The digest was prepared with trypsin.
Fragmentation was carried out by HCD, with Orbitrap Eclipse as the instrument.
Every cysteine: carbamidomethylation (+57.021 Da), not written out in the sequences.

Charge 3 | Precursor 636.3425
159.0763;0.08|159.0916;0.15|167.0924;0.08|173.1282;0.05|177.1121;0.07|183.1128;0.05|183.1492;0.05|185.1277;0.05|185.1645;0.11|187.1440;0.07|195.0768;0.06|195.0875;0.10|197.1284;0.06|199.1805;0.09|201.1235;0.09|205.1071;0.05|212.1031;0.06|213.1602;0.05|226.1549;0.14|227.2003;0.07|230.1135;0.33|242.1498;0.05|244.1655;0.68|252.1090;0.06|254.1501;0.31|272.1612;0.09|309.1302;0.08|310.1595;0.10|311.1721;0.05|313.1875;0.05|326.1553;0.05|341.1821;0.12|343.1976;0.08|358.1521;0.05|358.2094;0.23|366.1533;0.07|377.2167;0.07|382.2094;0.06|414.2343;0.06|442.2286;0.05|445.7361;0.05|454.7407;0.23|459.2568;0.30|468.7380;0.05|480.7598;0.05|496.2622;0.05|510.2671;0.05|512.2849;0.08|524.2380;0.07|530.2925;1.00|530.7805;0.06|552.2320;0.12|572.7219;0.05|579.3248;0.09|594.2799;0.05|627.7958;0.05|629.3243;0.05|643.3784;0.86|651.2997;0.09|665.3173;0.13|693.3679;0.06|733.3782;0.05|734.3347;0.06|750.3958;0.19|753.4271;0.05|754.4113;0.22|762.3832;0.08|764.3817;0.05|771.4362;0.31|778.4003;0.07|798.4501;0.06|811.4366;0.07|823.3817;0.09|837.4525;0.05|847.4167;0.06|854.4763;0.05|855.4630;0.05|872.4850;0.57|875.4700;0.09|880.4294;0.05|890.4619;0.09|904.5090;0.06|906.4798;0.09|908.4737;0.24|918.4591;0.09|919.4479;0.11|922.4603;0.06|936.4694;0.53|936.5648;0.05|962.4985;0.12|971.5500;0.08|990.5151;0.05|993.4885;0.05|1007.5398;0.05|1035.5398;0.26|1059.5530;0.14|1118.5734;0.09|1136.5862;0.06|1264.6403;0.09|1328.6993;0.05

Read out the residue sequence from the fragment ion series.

Precursor m/z 636.3425, charge 3+, neutral mass 1906.006 Da.

y ladder, read from the C-terminal end, beginning with water plus a proton (19.018):
y2 244.1655: +225.1477 = tentatively K + P, order unknown
y3 358.2094: +114.0439 = N
y4 459.2568: +101.0474 = T
y5 530.2925: +71.0357 = A
y6 643.3784: +113.0859 = L/I
y7 771.4362: +128.0578 = Q
y8 872.4850: +101.0488 = T
y9 971.5500: +99.0650 = V
y? 1328.6993: +357.1493 = a gap of unknown composition
Delta mass, final y ion to intact peptide (MH+): 578.31 = a gap of unknown composition

With a proton (1.007) as the starting point, the b ladder from the N-terminus reads:
b2 159.0763: +158.0690 = tentatively A + S, or G + T, order unknown
b3 272.1612: +113.0849 = L/I
b? 579.3248: +307.1636 = a gap of unknown composition
b? 693.3679: +114.0431 = N
b? 750.3958: +57.0279 = G
b? 936.4694: +186.0736 = W
b? 1035.5398: +99.0704 = V
b? 1136.5862: +101.0464 = T
b? 1264.6403: +128.0541 = Q

Result: [gap 158.0690]L[gap 307.1636]NGWVTQLATN[gap 225.1477], incomplete where a mass is shown. I and L are not distinguished.

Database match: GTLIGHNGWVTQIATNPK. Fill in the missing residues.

GT weighs 158.069, for the gap of 158.0690.
IGH weighs 307.164, for the gap of 307.1636.
PK weighs 225.148, for the gap of 225.1477.
Calculated mass 1906.006 Da; observed 1906.006 Da.

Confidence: 99%
Assignments: y2 at 244.1655, y3 at 358.2094, y4 at 459.2568, y5 at 530.2925, y6 at 643.3784, y7 at 771.4362, y8 at 872.4850, y9 at 971.5500, y12 at 1328.6993, y13^2+ at 733.3782, b2 at 159.0763, b3 at 272.1612, b6 at 579.3248, b7 at 693.3679, b8 at 750.3958, b9 at 936.4694, b9^2+ at 468.7380, b10 at 1035.5398, b11 at 1136.5862, b12 at 1264.6403, y2-18 at 226.1549, y3-17 at 341.1821, y4-17 at 442.2286, y5-18 at 512.2849, y6-18^2+ at 313.1875, y7-18 at 753.4271, y7-17 at 754.4113, y7-18^2+ at 377.2167, y8-18 at 854.4763, y8-17 at 855.4630, b3-18 at 254.1501, b9-18 at 918.4591, b9-17 at 919.4479, b11-18 at 1118.5734, a9 at 908.4737, a10 at 1007.5398, internal GH-28 at 167.0924, internal VT-28 at 173.1282, internal VT-18 at 183.1128, internal IA at 185.1277, internal GH at 195.0875, internal VT at 201.1235, internal NP at 212.1031, internal TQ at 230.1135, internal QI at 242.1498, internal HN at 252.1090, internal GHN at 309.1302, internal TQI at 343.1976, internal NGW at 358.1521, internal GHNG at 366.1533, internal TQIA at 414.2343, immonium W at 159.0916